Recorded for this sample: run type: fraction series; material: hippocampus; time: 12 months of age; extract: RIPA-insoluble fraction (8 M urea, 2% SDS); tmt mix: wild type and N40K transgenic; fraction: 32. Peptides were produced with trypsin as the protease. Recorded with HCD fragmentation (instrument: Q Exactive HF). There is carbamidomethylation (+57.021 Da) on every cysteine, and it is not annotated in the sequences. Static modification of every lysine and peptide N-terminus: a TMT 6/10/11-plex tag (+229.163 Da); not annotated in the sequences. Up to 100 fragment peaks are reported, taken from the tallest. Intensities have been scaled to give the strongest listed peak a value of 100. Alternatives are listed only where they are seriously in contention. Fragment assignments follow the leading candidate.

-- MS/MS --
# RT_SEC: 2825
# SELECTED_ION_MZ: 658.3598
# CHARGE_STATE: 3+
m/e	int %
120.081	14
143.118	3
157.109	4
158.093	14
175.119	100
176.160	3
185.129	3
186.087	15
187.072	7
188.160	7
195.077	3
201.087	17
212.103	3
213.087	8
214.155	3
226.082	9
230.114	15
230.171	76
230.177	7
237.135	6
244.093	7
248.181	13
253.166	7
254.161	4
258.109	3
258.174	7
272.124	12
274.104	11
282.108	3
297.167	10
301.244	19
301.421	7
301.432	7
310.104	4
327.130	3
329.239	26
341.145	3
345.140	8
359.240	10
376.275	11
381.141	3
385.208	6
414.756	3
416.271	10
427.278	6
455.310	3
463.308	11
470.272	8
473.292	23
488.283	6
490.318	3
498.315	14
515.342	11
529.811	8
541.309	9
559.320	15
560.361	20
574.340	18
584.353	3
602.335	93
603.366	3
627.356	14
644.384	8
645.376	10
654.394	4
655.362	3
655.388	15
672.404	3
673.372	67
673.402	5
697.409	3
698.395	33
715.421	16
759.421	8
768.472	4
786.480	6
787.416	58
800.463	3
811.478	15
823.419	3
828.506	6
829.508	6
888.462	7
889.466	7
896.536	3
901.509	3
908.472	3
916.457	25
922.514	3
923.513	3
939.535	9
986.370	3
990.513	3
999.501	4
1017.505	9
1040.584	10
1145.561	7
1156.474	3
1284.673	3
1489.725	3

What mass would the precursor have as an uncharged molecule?
The neutral mass is 1972.058 Da, from (m/z − 1.00728) × 3.

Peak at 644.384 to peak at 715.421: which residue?
It works out to 71.037, which fits alanine (A) (residue mass 71.037).

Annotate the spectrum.
175.119 -> y1, 515.342 -> y4, 258.174 -> y4++, 644.384 -> y5, 715.421 -> y6, 828.506 -> y7, 414.756 -> y7++, 329.239 -> b1, 416.271 -> b2, 473.292 -> b3, 602.335 -> b4, 673.372 -> b5, 787.416 -> b6, 916.457 -> b7, 1017.505 -> b8, 1145.561 -> b9, 157.109 -> y1-H2O, 158.093 -> y1-NH3, 427.278 -> y3-NH3, 498.315 -> y4-NH3, 627.356 -> y5-NH3, 697.409 -> y6-H2O, 698.395 -> y6-NH3, 811.478 -> y7-NH3, 939.535 -> y8-NH3, 470.272 -> y8-NH3++, 1040.584 -> y9-NH3, 655.362 -> b5-H2O, 999.501 -> b8-H2O, 301.244 -> a1, 574.340 -> a4, 645.376 -> a5, 759.421 -> a6, 888.462 -> a7, 185.129 -> internal-IA, 186.087 -> internal-AN, 187.072 -> internal-GE, 201.087 -> internal-EA, 212.103 -> internal-TQ-H2O, 226.082 -> internal-NE-H2O, 230.114 -> internal-TQ, 244.093 -> internal-NE, 258.109 -> internal-GEA, 272.124 -> internal-AEA, 274.104 -> internal-SGE, 327.130 -> internal-NET-H2O, 345.140 -> internal-NET, 385.208 -> internal-IAEA, 230.171 -> whole tag, 829.508 -> y7 isotope, 889.466 -> a7 isotope

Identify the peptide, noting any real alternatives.
VSGEANETQIAEALRR
Confidence: almost certain, 99%

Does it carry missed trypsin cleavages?
1 missed: after R15.